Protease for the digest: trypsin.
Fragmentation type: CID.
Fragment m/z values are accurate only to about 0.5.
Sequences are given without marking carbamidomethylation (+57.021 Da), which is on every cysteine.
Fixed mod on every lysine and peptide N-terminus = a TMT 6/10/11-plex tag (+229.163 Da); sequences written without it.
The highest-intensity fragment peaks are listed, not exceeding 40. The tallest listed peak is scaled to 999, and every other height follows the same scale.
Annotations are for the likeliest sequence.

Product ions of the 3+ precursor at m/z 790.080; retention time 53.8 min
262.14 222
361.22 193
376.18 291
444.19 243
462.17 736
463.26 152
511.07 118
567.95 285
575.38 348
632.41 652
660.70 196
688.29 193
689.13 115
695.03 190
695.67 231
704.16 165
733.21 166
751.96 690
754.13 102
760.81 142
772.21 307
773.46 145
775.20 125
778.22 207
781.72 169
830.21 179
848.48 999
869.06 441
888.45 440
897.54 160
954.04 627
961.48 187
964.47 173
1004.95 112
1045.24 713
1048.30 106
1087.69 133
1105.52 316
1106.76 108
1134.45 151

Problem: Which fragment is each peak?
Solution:
  262.14 y2
  361.22 y3
  462.17 y4
  575.38 y5
  632.41 y6
  848.48 y8
  961.48 y9
  1105.52 y11
  444.19 b2
  688.29 b4
  964.47 b6
  1134.45 b8
  567.95 b8(2+)
  660.70 b10(2+)
  760.81 b12(2+)
  869.06 b14(2+)
  897.54 b15(2+)
  954.04 b16(2+)
  1004.95 b17(2+)
  751.96 b12-18(2+)
  888.45 b15-18(2+)
  1045.24 b18-18(2+)
  463.26 y4 M+1

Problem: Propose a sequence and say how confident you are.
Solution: DVPFFEGLEGSIDTGITVSR
How sure: 99%
Lower-ranked matches: nothing close